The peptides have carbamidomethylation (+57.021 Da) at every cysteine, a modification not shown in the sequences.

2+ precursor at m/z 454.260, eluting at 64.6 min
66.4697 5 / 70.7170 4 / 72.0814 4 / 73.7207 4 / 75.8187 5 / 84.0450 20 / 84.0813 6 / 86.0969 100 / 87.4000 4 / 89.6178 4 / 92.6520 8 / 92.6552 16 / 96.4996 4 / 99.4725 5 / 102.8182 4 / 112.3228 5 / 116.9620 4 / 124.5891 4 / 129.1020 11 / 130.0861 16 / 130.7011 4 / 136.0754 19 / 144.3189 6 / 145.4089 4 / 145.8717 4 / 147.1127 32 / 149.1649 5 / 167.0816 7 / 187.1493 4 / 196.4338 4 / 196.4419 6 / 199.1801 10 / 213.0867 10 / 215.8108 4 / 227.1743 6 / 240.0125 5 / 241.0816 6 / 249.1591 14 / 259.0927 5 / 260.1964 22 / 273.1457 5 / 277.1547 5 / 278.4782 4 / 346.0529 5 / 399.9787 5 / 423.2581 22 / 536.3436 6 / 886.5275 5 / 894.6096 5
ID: EELIYLK (probable)
Molecular formula: C43H70N8O13
Theoretical neutral mass: 906.5062 Da
Explained intensity: 64%
Bond coverage: 5 of 6
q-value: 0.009
Species: Sparus aurata
Precursor neutral mass: 906.505 Da
Order taken from the database: none
Peak assignments:
immonium E-H2O 84.0450
immonium K-NH3 84.0813
immonium L/I 86.0969
y1-H2O 129.1020
y1-NH3 130.0861
immonium Y 136.0754
y1 147.1127
internal LI-CO 199.1801
internal LI 227.1743
b2-H2O 241.0816
internal IY-CO 249.1591
b2 259.0927
y2 260.1964
internal IY 277.1547
y3 423.2581
y4 536.3436

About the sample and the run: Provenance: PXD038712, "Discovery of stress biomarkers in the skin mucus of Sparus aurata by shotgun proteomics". Organism(s): Sparus aurata. Cleavage enzyme: trypsin. Measured on Q Exactive.